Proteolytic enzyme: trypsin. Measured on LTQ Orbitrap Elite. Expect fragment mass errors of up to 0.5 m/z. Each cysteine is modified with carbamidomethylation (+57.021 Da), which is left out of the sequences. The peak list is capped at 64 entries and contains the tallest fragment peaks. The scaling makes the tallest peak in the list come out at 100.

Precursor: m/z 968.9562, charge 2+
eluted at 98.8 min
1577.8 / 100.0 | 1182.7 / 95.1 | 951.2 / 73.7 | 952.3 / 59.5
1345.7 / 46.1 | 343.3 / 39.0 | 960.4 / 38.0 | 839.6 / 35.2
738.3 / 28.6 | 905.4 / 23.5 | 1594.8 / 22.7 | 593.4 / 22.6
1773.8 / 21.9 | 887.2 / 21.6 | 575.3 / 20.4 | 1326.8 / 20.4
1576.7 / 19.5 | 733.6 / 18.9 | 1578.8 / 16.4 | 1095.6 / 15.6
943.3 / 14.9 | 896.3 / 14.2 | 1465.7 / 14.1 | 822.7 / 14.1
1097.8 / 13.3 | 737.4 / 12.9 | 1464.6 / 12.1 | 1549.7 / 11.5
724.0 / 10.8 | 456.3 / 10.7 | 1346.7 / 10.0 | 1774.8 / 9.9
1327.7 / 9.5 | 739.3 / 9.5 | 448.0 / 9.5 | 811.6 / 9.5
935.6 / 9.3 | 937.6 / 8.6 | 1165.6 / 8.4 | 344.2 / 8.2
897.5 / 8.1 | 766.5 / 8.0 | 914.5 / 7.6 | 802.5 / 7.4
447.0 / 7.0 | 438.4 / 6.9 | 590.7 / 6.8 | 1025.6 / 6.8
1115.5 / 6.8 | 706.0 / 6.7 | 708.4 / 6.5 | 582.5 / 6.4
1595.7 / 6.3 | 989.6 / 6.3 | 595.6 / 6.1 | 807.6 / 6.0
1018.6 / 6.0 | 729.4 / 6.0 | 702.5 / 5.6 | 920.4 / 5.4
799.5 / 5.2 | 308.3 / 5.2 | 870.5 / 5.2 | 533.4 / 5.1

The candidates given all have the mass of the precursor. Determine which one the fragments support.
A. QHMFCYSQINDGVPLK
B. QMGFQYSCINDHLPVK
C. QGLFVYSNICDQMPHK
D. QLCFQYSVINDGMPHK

It's B: QMGFQYSCINDHLPVK.

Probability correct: 99%
Fragment assignments: 1577.8 -> b13-NH3, 1182.7 -> y10, 1345.7 -> y11, 343.3 -> y3, 960.4 -> prec-H2O(2+), 839.6 -> y14(2+), 738.3 -> b6-NH3, 1594.8 -> b13, 593.4 -> y5, 1773.8 -> b15-NH3, 575.3 -> b5-NH3, 1576.7 -> b13-H2O, 1578.8 -> b13-NH3 iso1, 1095.6 -> y9, 737.4 -> b6-H2O, 1464.6 -> b12-NH3, 456.3 -> y4, 1346.7 -> y11 iso1, 1774.8 -> b15-NH3 iso1, 739.3 -> b6-NH3 iso1, 935.6 -> y8, 1165.6 -> y10-NH3, 438.4 -> y4-H2O, 1115.5 -> b9, 708.4 -> y6, 1595.7 -> b13 iso1